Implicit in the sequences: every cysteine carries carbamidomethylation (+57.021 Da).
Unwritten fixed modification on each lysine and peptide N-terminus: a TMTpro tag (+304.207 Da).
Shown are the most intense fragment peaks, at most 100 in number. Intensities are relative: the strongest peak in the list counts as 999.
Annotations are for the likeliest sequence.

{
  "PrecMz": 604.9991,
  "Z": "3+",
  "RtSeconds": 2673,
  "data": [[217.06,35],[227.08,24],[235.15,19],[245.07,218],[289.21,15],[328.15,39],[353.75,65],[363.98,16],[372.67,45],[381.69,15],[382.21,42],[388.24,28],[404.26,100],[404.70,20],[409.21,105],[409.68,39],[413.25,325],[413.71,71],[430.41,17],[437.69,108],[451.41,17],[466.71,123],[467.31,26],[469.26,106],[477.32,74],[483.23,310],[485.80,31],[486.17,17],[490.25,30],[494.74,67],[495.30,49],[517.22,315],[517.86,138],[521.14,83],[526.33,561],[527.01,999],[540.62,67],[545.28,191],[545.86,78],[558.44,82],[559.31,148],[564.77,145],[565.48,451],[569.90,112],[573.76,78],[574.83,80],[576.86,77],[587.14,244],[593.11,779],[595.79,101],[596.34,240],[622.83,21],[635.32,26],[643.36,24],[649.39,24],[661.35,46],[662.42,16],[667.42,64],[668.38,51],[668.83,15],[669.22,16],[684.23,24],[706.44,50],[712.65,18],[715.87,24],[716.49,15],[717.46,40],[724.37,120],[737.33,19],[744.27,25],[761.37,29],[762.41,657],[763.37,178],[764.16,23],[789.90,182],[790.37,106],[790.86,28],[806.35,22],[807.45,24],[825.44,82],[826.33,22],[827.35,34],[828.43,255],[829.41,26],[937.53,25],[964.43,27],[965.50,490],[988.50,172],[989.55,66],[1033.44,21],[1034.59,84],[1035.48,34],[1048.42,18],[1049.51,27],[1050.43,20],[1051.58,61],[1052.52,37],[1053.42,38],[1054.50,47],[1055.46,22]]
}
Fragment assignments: {"667.42": "y3 +KDT", "724.37": "y4 +G", "825.44": "y5 +T", "413.25": "y5 2+", "1051.58": "y7 +PE", "526.33": "y7 2+", "576.86": "y8 2+ +T", "477.32": "b2 +TA", "661.35": "b4 +PS", "762.41": "b5 +T", "988.50": "b7 +PE", "545.28": "b8 2+ +T", "789.90": "b10 2+ +GK", "217.06": "y2-H2O", "649.39": "y3-H2O", "807.45": "y5-H2O", "643.36": "b4-H2O", "564.77": "b9-H2O 2+", "662.42": "b4 M+1", "763.37": "b5 M+1", "826.33": "y5 M+1", "989.55": "b7 M+1", "1052.52": "y7 M+1"}
Candidate: TAPSTPETGKDT (99%)
Formula: C65[13C]14H131N15[15N]4O28 | Precursor error: -0.4 ppm | Bonds covered: 7 of 11 | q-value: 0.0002 | Source protein: DUF3367 domain-containing protein (KY5_2492, A0A291Q6U7) | Protein positions: 1454-1465 | Taxon: Streptomyces formicae | Observed mass: 1811.975 Da | Residues the ladder does not order: T1-A2, P3-S4, P6-E7, D11-T12

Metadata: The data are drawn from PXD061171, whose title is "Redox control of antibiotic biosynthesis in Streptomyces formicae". Biological source: Streptomyces formicae. Sample details: material: whole-cell biomass; medium: SFM agar; time: 5 days growth. Enzyme used for proteolysis: trypsin. The mass spectrometer used was Orbitrap Eclipse, with CID as the fragmentation method. The fragment scans are low resolution (about ±0.5 m/z).